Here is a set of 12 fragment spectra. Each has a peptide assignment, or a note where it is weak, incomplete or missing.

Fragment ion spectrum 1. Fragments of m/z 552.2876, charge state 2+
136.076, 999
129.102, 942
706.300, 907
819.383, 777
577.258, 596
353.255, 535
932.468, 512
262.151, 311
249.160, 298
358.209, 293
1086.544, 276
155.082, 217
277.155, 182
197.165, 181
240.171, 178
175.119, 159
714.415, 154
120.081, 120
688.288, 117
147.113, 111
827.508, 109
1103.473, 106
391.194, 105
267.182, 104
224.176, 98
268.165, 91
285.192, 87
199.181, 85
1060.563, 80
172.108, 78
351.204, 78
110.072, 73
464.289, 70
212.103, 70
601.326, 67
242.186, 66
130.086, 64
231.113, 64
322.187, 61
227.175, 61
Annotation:
706.300,y6
819.383,y7
577.258,y5
932.468,y8
262.151,y2
175.119,y1
688.288,y6-H2O
391.194,y3
267.182,b2-H2O
268.165,b2-NH3
285.192,b2
199.181,internal LL-CO
172.108,b1
227.175,internal LL
Suggested sequence: (carb)-KLLEGEESR [90%]
Elemental formula: C45H78N14O18 | Theoretical neutral mass: 1102.5619 Da | Precursor error: -1.1 ppm | Precursor neutral mass: 1102.561 Da | Order not shown by the fragments: G5-E6

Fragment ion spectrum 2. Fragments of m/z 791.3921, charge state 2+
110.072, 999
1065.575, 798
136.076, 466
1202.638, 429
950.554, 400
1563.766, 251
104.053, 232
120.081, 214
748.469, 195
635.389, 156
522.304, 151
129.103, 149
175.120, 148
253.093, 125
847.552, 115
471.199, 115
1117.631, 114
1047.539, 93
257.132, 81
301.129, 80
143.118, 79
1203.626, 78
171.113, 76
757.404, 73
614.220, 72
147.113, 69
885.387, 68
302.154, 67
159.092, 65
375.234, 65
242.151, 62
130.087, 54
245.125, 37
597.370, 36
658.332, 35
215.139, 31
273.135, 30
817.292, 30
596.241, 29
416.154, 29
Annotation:
110.072,Imm-H
1065.575,y9
136.076,Imm-Y
1202.638,y10
950.554,y8
120.081,Imm-F
748.469,y6
635.389,y5
522.304,y4
175.120,y1
253.093,internal HD
847.552,y7
301.129,internal YH
614.220,b5-H2O
375.234,y3
245.125,y2-NH3
273.135,internal YH-CO
416.154,internal YHD
Suggested sequence: ESYHDCVLLFLSR [99%]
Elemental formula: C71H108N18O21S | Theoretical neutral mass: 1580.7657 Da | Precursor error: +2.5 ppm | Precursor neutral mass: 1580.770 Da | Order not shown by the fragments: E1-Y3, L11-S12

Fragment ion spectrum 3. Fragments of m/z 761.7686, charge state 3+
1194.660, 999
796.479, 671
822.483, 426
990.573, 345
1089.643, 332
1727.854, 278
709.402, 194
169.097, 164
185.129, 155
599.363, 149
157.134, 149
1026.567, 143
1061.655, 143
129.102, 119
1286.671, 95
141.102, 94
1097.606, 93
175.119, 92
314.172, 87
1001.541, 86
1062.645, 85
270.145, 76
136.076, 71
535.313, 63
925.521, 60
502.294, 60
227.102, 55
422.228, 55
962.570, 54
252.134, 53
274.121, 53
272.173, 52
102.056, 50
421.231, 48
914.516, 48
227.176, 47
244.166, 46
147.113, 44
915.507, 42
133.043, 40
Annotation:
1194.660,y11
796.479,y7
822.483,b7
990.573,b9
1089.643,b10
709.402,b6
169.097,internal PA
1026.567,y9
141.102,internal PA-CO
1097.606,y10
175.119,y1
270.145,internal PAT
925.521,y8
227.102,internal EP
252.134,internal PAT-H2O
272.173,y2
102.056,Imm-E
Suggested sequence: (carb)-GLRPLELPAVPATEPGNKKPR [70%]
Precursor neutral mass: 2282.284 Da

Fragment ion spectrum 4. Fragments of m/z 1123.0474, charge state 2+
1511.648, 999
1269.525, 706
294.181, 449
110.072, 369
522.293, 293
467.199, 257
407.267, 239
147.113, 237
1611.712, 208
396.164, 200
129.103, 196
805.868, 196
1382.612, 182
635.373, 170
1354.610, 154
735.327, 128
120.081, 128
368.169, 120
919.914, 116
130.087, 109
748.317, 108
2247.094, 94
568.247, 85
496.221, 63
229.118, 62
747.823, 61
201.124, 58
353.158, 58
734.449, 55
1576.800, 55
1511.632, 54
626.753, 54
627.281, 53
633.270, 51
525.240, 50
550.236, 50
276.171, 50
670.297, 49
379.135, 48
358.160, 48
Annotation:
1511.648,b13
1269.525,b11
294.181,y2
110.072,Imm-H
522.293,y4
467.199,b4
407.267,y3
147.113,y1
396.164,b3
129.103,y1-H2O
805.868,b14++
1382.612,b12
635.373,y5
1354.610,a12
120.081,Imm-F
368.169,a3
919.914,b16++
130.087,y1-NH3
748.317,b13-NH3++ M+1
568.247,b5
496.221,b9++
229.118,internal DL
747.823,b13-NH3++
201.124,internal DL-CO
353.158,internal THN
734.449,y6
1576.800,y13
626.753,b11-NH3++
550.236,b5-H2O
276.171,y2-H2O
379.135,b3-NH3
358.160,internal DLE
Suggested sequence: (carb)-NTHATTHNAYDLEVIDIFK [75%]
Precursor neutral mass: 2244.080 Da

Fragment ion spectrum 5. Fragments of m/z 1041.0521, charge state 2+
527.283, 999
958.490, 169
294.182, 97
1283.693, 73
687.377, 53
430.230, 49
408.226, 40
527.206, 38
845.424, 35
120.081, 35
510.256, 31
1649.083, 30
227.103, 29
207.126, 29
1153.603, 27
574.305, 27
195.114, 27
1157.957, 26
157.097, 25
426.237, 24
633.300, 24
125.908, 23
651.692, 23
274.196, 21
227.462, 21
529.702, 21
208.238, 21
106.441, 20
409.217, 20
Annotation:
527.283,y5
294.182,internal PPV
430.230,y4
408.226,internal PPVN
510.256,y5-NH3
227.103,internal PE
195.114,internal PP
157.097,b1
Suggested sequence: (carb)-LDPHPELLPELGSLPPVNT [35%]
Precursor neutral mass: 2080.090 Da

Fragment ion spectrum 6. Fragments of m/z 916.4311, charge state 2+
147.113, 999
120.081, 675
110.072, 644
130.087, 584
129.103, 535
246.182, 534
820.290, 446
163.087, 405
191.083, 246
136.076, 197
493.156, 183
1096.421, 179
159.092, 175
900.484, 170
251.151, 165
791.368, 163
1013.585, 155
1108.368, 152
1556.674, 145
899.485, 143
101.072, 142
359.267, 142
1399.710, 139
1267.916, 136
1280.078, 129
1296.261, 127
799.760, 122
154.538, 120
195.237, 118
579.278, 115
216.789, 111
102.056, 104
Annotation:
147.113,y1
120.081,Imm-F
110.072,Imm-H
130.087,y1-NH3
129.103,y1-H2O
246.182,y2
820.290,b6
163.087,a1
191.083,b1
136.076,Imm-Y
493.156,internal DDDF
251.151,internal HI
899.485,y7
359.267,y3
Suggested sequence: (carb)-FDDDFHIYVYDLVK [85%]
Elemental formula: C87H118N18O26 | Theoretical neutral mass: 1830.8465 Da | Precursor error: +0.6 ppm | Precursor neutral mass: 1830.848 Da | Order not shown by the fragments: D2-H6, Y8-D11

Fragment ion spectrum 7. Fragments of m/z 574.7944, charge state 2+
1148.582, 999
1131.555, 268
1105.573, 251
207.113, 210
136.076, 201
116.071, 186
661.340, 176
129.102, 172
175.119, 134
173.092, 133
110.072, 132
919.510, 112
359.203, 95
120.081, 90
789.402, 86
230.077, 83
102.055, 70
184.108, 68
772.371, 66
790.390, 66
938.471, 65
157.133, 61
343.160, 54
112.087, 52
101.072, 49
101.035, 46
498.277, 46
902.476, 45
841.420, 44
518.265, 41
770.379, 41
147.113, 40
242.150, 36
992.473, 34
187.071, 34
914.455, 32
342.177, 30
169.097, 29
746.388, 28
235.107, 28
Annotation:
1148.582,parent
136.076,Imm-Y
661.340,y5-NH3
175.119,y1
919.510,y7
359.203,y3
789.402,y6-NH3
230.077,b2
102.055,Imm-E
772.371,b6-H2O
790.390,b6
343.160,b3
112.087,Imm-R-NH3
101.072,Imm-Q
101.035,b1
498.277,y4-NH3
902.476,y7-NH3
342.177,y3-NH3
Suggested sequence: (carb)-GELQYRPSR [90%]
Elemental formula: C48H77N17O16 | Theoretical neutral mass: 1147.5734 Da | Precursor error: +0.7 ppm | Precursor neutral mass: 1147.574 Da | Order not shown by the fragments: Q4-R6, P7-S8

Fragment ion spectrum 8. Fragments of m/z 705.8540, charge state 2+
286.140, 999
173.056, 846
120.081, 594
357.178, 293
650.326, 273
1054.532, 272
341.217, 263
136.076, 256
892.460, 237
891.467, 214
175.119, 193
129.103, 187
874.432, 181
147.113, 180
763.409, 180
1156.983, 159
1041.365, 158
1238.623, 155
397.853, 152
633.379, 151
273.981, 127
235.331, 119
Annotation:
286.140,b2
173.056,b1
120.081,Imm-F
357.178,b3
650.326,y5
1054.532,y8
136.076,Imm-Y
891.467,y7
175.119,y1
763.409,y6
Suggested sequence: (carb)-ELAYQIAEQFR [90%]
Elemental formula: C63H95N17O20 | Theoretical neutral mass: 1409.6939 Da | Precursor error: -0.3 ppm | Precursor neutral mass: 1409.693 Da | Order not shown by the fragments: A7-F10

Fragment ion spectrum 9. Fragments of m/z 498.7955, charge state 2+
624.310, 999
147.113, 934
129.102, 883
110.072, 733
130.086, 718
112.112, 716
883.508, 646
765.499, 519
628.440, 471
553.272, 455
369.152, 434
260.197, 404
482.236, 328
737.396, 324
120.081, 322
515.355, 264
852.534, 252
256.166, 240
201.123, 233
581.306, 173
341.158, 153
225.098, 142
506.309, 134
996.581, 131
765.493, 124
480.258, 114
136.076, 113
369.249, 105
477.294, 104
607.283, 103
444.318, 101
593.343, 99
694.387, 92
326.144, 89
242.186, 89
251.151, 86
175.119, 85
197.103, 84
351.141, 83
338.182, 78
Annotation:
624.310,b6
147.113,y1
129.102,y1-H2O
110.072,Imm-H
130.086,y1-NH3
765.499,y7
628.440,y6
553.272,b5
369.152,b3
260.197,y2
482.236,b4
737.396,b7
515.355,y5
852.534,y8
256.166,internal LAA
341.158,a3
225.098,internal SH
996.581,parent
369.249,internal LAAL
444.318,y4
242.186,y2-H2O
251.151,internal HL
197.103,internal SH-CO
351.141,b3-H2O
338.182,internal SHL
Suggested sequence: (carb)-TSHLAALLK [90%]
Elemental formula: C44H77N13O13 | Theoretical neutral mass: 995.5764 Da | Precursor error: +0.1 ppm | Precursor neutral mass: 995.576 Da | Order not shown by the fragments: none

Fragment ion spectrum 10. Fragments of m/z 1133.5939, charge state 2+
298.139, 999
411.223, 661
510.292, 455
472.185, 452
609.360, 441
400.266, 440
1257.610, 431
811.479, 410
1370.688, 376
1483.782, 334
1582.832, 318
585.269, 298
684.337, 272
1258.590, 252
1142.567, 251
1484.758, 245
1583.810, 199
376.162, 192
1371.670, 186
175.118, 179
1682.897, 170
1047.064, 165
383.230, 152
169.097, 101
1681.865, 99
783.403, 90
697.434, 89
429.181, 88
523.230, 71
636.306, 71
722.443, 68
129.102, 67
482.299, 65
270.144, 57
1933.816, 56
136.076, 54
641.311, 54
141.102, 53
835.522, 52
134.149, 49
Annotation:
298.139,internal PAE
411.223,internal PAEI
510.292,internal PAEIV
472.185,b4
609.360,internal PAEIVV
400.266,y3
1257.610,y11
811.479,y7
1370.688,y12
1483.782,y13
1582.832,y14
585.269,b5
684.337,b6
1142.567,y10
175.118,y1
169.097,internal PA
783.403,b7
697.434,y6
141.102,internal PA-CO
Suggested sequence: (carb)-MPAEIVVLLDSEDNPSLPKR [60%]
Precursor neutral mass: 2265.173 Da

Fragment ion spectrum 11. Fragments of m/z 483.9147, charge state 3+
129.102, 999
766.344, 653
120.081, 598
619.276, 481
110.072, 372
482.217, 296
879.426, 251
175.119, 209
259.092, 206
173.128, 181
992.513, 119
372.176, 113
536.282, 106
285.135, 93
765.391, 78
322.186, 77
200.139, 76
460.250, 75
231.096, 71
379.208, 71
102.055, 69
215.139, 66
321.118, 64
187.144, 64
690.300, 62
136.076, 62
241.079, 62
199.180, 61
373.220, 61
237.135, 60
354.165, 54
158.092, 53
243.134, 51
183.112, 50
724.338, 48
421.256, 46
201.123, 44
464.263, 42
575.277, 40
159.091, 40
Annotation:
766.344,y6
120.081,Imm-F
619.276,y5
110.072,Imm-H
482.217,y4
879.426,y7
175.119,y1
259.092,internal EE
992.513,y8
372.176,internal EEL
285.135,internal FH
322.186,y2
200.139,b2
231.096,internal EE-CO
379.208,y3
102.055,Imm-E
215.139,internal EL-CO
354.165,internal EEL-H2O
158.092,y1-NH3
243.134,internal EL
183.112,b2-NH3
Suggested sequence: AKEELIFHCGFR [98%]
Elemental formula: C66H100N18O17S | Theoretical neutral mass: 1448.7235 Da | Precursor error: -0.8 ppm | Precursor neutral mass: 1448.722 Da | Order not shown by the fragments: A1-K2

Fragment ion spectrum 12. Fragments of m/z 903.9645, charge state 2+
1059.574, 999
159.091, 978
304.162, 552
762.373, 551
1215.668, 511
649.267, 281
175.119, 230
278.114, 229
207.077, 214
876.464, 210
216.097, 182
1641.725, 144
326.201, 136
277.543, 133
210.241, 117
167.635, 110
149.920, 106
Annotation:
1059.574,y9
159.091,Imm-W
304.162,y2
762.373,y6
1215.668,y11
649.267,b5
175.119,y1
278.114,b2
207.077,b1
Suggested sequence: (carb)-YAWQGVALLPFVDER [85%]
Elemental formula: C85H123N21O23 | Theoretical neutral mass: 1805.9101 Da | Precursor error: +2.4 ppm | Precursor neutral mass: 1805.914 Da | Order not shown by the fragments: W3-Q4, A7-L9, P10-D13

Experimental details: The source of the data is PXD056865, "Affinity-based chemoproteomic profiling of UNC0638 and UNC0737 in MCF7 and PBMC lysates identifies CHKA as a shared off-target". Taxonomy: Homo sapiens. Affinity-based chemoproteomics was used to find protein targets of the G9a/GLP inhibitor UNC0638 and its inactive control UNC0737. A biotinylated UNC0638 analogue on streptavidin beads enriched binders from MCF7 or PBMC lysates pre-incubated with DMSO, UNC0638 or UNC0737 as competitors. The proteins underwent trypsin digestion. Instrument | Q Exactive. Fragment peaks have been charge-reduced to 1+ wherever their charge could be determined.